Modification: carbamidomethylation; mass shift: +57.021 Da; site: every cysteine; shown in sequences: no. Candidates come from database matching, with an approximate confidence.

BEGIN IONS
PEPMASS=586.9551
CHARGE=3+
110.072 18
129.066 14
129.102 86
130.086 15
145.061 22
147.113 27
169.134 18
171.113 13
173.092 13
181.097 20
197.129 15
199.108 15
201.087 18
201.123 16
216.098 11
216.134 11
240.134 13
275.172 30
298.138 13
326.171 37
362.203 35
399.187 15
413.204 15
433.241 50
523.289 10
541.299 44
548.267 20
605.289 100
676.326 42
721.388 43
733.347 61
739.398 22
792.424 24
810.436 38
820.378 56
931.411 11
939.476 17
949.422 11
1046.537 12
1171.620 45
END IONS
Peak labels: 147.113 y1; 275.172 y3; 362.203 y4; 433.241 y5; 548.267 y6; 605.289 y7; 676.326 y8; 733.347 y9; 820.378 y10; 949.422 y11; 216.134 b2; 541.299 b5; 739.398 b7; 810.436 b8; 939.476 b9; 129.102 y1-H2O; 130.086 y1-NH3; 201.123 y2-NH3; 173.092 y4-NH3++; 931.411 y11-H2O; 199.108 b2-NH3; 523.289 b5-H2O; 721.388 b7-H2O; 792.424 b8-H2O; 129.066 internal GA; 145.061 internal SG; 169.134 internal PV-CO; 197.129 internal PV; 201.087 internal AE; 216.098 internal SGA; 326.171 internal PVE; 399.187 internal EPTA; 413.204 internal SPVE
Best hit: KSPVEPTAESGAGDASGAK
Confidence: 99%
Modifications: none
Theoretical neutral mass: 1757.8432 Da
Matched intensity: 88%
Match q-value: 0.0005
Precursor neutral mass: 1757.843 Da

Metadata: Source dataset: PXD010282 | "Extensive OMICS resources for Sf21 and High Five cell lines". The study's record names Spodoptera frugiperda and Trichoplusia ni. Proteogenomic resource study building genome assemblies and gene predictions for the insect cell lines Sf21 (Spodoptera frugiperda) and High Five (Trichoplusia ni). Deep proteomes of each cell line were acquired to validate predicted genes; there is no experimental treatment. The sample: strain: Sf21; material: cells; extract: tryptic peptides, high pH reversed-phase prefractionated; method: MaxQuant Andromeda peak list, HCD FTMS. The peptides result from digestion with trypsin. The software merged each recognised isotope cluster into one peak at charge 1.